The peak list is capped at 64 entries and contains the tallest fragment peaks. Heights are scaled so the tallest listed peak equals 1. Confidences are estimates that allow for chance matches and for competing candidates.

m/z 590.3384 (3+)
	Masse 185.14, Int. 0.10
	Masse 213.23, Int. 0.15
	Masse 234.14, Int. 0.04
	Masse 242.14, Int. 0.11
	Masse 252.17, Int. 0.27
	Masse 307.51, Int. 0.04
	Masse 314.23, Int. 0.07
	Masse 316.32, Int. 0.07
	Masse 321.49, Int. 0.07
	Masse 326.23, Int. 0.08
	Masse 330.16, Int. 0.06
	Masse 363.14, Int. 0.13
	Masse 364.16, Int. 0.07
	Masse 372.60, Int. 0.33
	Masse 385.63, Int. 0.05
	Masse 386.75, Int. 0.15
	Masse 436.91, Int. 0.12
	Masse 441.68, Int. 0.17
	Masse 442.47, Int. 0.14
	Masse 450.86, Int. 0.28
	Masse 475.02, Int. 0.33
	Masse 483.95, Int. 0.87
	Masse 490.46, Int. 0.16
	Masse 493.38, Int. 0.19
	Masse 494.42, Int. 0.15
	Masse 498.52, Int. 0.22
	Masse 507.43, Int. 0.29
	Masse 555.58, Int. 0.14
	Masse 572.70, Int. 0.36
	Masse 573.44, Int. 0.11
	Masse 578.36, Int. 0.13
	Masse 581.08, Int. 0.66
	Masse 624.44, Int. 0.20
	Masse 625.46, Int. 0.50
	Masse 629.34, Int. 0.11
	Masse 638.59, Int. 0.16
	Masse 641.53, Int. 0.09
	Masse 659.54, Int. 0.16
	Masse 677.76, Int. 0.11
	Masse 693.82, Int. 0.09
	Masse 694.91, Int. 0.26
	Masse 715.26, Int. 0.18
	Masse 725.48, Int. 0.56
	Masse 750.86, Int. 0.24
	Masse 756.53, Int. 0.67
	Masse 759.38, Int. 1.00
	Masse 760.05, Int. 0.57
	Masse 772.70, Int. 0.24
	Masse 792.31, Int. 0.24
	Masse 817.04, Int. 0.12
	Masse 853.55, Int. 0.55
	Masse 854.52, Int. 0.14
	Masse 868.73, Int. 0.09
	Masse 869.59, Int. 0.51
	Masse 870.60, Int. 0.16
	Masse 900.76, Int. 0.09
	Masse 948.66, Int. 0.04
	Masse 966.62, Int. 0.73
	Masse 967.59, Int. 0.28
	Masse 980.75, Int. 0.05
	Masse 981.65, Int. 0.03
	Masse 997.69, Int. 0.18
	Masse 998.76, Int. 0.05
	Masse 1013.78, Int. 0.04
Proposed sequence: K[Label:13C(6)15N(2)]R[Label:13C(6)15N(4)]NEILQLMMLEPK[Label:13C(6)15N(2)]
Confidence: 0.99
Modified residues: a heavy SILAC label on K1, a heavy SILAC label on R2 and a heavy SILAC label on K14; Chemical formula: C58[13C]18H135N13[15N]8O21S2; Monoisotopic mass: 1767.9949 Da; Precursor mass error: -0.9 ppm; Share of listed intensity explained: 42%; Cleavages seen: 9 of 13; Protein: FeS assembly ATPase SufC (sufC, A0A0H3K7Q2); Position in protein: 153-166; Precursor neutral mass: 1767.993 Da; Order not fixed by the main ion series: R2-I5, P13-K14
Fragment assignments: y2 at 252.17; b5²⁺ at 330.16; b6²⁺ at 386.75; b7²⁺ at 450.86; y8-H2O²⁺ at 490.46; y4 at 494.42; b8-H2O²⁺ at 498.52; b8²⁺ at 507.43; b9²⁺ at 572.70; y5 at 625.46; b10²⁺ at 638.59; b5-H2O at 641.53; b5 at 659.54; b11²⁺ at 694.91; y6 at 756.53; b12²⁺ at 759.38; b6 at 772.70; y13²⁺ at 817.04; y7 at 869.59; y7 isotope at 870.60; b7 at 900.76; y8 at 997.69; y8 isotope at 998.76; b8 at 1013.78

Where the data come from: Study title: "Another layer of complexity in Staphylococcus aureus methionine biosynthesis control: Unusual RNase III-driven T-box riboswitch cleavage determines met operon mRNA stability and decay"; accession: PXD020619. The biological material was derived from Staphylococcus aureus subsp. aureus str. Newman. Proteins were subjected to digestion with trypsin. Fragment tolerance: 0.5 m/z.